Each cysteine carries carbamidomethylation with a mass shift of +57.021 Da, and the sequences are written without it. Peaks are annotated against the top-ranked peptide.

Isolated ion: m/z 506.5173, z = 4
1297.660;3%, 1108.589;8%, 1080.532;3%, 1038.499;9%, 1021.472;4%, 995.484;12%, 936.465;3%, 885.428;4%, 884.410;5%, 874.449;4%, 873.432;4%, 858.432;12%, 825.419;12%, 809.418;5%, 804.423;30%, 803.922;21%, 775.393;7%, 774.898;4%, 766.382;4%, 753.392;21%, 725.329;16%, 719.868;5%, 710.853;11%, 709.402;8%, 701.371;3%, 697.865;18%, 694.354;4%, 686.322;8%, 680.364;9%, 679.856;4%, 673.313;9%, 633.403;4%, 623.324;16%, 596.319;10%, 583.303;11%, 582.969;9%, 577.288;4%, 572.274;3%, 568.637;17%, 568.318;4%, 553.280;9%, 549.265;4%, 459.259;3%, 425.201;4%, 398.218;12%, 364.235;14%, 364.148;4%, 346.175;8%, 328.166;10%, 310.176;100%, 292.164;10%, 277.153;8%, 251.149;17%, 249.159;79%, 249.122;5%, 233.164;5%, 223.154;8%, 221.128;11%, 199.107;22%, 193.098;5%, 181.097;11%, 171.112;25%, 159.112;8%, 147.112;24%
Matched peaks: {"y1": 147.112, "y2": 310.176, "y3": 425.201, "y4": 572.274, "y5": 673.313, "y7": 858.432, "y8": 995.484, "y9": 1108.589, "y10++": 623.324, "y11++": 679.856, "y12++": 753.392, "y13++": 803.922, "y14+++": 568.637, "b9++": 583.303, "a2": 292.164, "int(PTF-H2O)": 328.166, "int(PTF)": 346.175, "int(TFD)": 364.148, "int(LHL)": 364.235, "int(FLH)": 398.218, "int(PTFL)": 459.259, "int(PTFLH)": 596.319, "int(PTFLHL)": 709.402, "y13++ 13C": 804.423}
Proposed peptide: [+43.0058]-IYPTFLHLHGKTFDYK (prob. 0.99)
Mods: carbamylation on the N-terminus; Precursor error: +1.9 ppm; Explained intensity: 49%; Bonds covered: 13 of 15; Species: Homo sapiens; Precursor neutral mass: 2022.040 Da; Residues whose order the peaks leave open: I1-Y2, G10-K11

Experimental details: The sample derives from Homo sapiens. Conditions of this sample: strain: LoVo. The peptides come from proteins digested with trypsin. Fragmentation = HCD.